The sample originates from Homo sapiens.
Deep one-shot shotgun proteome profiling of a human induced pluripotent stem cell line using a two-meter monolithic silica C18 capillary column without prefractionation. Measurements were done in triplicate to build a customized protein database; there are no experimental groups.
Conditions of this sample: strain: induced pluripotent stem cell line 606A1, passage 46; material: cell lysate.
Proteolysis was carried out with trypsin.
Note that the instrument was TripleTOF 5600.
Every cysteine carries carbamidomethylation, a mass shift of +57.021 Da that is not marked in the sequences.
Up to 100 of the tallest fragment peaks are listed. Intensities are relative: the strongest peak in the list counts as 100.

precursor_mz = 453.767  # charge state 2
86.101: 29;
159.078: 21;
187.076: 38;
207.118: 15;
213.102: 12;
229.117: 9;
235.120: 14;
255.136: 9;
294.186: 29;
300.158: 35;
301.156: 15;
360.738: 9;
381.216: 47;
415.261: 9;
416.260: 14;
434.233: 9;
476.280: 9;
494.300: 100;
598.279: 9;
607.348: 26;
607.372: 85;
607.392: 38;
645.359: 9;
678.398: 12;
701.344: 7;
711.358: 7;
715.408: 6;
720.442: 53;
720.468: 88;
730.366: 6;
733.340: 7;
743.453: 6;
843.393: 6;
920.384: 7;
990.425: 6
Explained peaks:
ion	m/z
y2	294.186
y3	381.216
y4	494.300
y5	607.392
y6	720.468
y6²⁺	360.738
b2	187.076
b3	300.158
a2	159.078
Sequences that fit:
1. DALLLSFK [0.90]
Modifications: none
Molecular formula: C43H71N9O12
Calculated monoisotopic mass: 905.5222 Da
Matched intensity: 51%
Bond coverage: 5 of 7
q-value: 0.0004
Protein: Cleavage and polyadenylation specificity factor subunit 1 (CPSF1, Q10570)
Residues: 92-99